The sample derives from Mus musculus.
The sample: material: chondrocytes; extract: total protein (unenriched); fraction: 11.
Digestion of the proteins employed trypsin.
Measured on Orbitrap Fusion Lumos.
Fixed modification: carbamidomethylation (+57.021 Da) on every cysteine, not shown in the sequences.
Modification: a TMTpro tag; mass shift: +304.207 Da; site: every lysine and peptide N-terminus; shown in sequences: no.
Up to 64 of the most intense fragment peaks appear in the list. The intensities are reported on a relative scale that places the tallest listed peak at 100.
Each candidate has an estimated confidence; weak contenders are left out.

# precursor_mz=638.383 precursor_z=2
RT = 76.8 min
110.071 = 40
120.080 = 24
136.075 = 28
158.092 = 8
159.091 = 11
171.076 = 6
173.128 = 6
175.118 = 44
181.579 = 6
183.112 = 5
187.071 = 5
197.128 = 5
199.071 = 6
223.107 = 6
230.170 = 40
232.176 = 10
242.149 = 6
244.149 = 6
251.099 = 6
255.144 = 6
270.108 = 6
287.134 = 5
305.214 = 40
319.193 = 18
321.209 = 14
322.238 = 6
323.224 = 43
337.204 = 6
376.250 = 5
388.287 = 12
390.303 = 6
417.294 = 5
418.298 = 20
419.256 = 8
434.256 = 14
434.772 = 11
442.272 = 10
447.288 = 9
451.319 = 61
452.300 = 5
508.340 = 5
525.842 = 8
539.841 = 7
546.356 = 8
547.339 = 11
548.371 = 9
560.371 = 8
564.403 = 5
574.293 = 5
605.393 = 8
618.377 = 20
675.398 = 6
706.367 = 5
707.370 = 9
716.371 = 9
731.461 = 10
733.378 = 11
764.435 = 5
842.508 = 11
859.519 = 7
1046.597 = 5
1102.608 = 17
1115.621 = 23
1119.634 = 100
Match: ELAIQIER (90%)
Formula: C50[13C]7H99N13[15N]2O17 | Theoretical neutral mass: 1274.7519 Da | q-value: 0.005 | From protein: Probable ATP-dependent RNA helicase DDX59 (Ddx59, Q9DBN9) | Taxon: Mus musculus | Residues the ladder does not order: I6-E7
Fragment ions:
175.12,y1
842.51,y7
434.26,b1
547.34,b2
618.38,b3
731.46,b4
859.52,b5
158.09,y1-NH3
287.13,y2-NH3
305.21,cleaved tag